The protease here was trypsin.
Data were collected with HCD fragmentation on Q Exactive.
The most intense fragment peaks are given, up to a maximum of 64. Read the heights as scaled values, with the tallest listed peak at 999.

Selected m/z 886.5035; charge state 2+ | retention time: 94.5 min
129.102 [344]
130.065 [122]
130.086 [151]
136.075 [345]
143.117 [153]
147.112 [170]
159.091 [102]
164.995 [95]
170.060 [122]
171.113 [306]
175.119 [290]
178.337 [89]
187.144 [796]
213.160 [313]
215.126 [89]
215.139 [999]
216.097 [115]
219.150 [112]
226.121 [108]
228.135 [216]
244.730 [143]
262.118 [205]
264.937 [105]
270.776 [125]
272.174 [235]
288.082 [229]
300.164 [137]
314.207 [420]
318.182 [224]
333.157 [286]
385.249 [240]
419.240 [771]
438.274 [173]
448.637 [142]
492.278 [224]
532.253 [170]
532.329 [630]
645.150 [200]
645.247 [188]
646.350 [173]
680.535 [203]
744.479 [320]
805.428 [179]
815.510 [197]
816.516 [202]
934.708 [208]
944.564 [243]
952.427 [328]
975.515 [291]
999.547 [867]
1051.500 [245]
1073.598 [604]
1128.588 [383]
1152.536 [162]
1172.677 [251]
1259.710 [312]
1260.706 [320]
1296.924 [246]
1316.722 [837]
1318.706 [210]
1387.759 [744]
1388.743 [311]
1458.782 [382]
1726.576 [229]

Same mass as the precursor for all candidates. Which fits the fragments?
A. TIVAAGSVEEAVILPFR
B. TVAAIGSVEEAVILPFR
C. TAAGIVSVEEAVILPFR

Candidate A: TIVAAGSVEEAVILPFR.

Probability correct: 99%
Fragment matches:
175.119 y1
419.240 y3
532.329 y4
744.479 y6
815.510 y7
944.564 y8
1073.598 y9
1172.677 y10
1259.710 y11
1316.722 y12
1387.759 y13
1458.782 y14
215.139 b2
314.207 b3
385.249 b4
438.274 b5-H2O
187.144 a2
143.117 int. VA-CO
171.113 int. VA
213.160 int. IV
216.097 int. AGS
816.516 y7 iso1
1260.706 y11 iso1